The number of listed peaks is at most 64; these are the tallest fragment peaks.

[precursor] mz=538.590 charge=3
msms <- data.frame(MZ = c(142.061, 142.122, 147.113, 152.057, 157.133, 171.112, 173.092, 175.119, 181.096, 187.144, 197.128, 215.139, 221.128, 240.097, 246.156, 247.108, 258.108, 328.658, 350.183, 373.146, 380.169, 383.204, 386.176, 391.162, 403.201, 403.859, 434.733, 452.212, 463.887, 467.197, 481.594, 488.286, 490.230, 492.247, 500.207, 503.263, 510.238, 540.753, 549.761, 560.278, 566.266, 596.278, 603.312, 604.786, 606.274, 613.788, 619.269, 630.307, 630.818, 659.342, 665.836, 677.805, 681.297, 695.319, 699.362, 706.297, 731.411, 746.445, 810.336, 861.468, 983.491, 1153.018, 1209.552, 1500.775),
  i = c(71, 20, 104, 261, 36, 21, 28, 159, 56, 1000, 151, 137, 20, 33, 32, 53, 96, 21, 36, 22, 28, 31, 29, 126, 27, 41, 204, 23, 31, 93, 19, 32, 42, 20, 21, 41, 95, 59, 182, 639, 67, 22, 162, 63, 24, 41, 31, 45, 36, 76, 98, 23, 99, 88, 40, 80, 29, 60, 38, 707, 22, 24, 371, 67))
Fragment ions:
175.119 y1+
197.128 a2+
434.733 y7++
463.887 y11+++
488.286 y4+
492.247 y8++
540.753 y9-H2O++
549.761 y9++
603.312 y5+
604.786 y10-H2O++
613.788 y10++
619.269 b10-H2O++
695.319 y11++
731.411 y6+
983.491 y8+
1209.552 y10-NH3+
Candidate: [-17.0265]-QLYQDDHKDEAIR - 99%
Modified residues: cyclisation to pyroglutamate on the N-terminus
Elemental formula: C69H104N20O25
Intensity explained: 25%
Bond coverage: 9 of 12
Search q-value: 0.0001
Protein match: Target of rapamycin homolog (let-363, Q95Q95)
Location: 1806-1818
Species: Caenorhabditis elegans
Precursor neutral mass: 1612.748 Da
Residues whose order the peaks leave open: Q1-L2, E10-I12

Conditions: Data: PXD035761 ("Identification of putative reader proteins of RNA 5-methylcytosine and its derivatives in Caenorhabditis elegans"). organism=Caenorhabditis elegans. Whole-worm lysate pulldown with biotinylated modified RNA baits; TCEP reduction, iodoacetamide alkylation, Lys-C/trypsin digestion, C18 desalting; nano RP-LC (50 cm EASY-Spray C18, 4 h gradient) on Q Exactive, DDA top-15 HCD; MaxQuant, iBAQ. The proteins had been digested by trypsin. For these measurements the instrument was Q Exactive. Where isotope peaks gave a fragment's charge, it was converted to its singly charged m/z.